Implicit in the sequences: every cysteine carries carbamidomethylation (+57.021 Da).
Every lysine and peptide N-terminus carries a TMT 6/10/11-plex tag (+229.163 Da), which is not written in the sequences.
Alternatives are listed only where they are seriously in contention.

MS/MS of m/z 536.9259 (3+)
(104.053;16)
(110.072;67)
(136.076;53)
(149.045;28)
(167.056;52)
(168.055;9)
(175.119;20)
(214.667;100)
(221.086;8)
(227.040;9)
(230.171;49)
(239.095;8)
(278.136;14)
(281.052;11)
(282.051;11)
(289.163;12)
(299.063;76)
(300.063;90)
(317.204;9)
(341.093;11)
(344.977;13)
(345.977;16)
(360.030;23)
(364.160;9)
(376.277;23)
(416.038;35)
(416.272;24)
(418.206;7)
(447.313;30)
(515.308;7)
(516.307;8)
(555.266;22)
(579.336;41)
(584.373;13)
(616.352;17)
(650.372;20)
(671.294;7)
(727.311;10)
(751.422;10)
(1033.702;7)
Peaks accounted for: {"y1 +R": 175.119, "y2 +N": 289.163, "y3 +E": 418.206, "y4 +H": 555.266, "y4++": 278.136, "y6 +GD": 727.311, "y6++": 364.160, "b1 +S": 317.204, "b2 +V": 416.272, "b3 +Y": 579.336, "b4 +A": 650.372, "b5 +T": 751.422, "Imm-M": 104.053, "Imm-H": 110.072, "Imm-Y": 136.076, "tag ion": 230.171}
Putative peptide: SVYATMGDHENR (0.99)
Chemical formula: C64[13C]4H106N19[15N]O23S; Calculated monoisotopic mass: 1607.7565 Da; Precursor error: -0.4 ppm; Explained intensity: 38%; Backbone bonds with an ion: 10 of 11; Taxon: Homo sapiens; Neutral mass: 1607.756 Da; Order not shown by the fragments: G7-D8

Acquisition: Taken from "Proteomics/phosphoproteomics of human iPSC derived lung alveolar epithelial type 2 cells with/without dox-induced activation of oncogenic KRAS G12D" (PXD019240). The biological source of the sample is Homo sapiens. Sample details: strain: iPSC line with NKX2-1 GFP and SFTPC tdTomato reporters; material: iPSC-derived alveolar epithelial type 2 cells; genotype: doxycycline-inducible KRAS G12D in AAVS1; extract: whole proteome; tmt mix: doxycycline vs vehicle. The proteins were cleaved with trypsin. Run on Q Exactive HF-X. Fragment peaks have been charge-reduced to 1+ wherever their charge could be determined.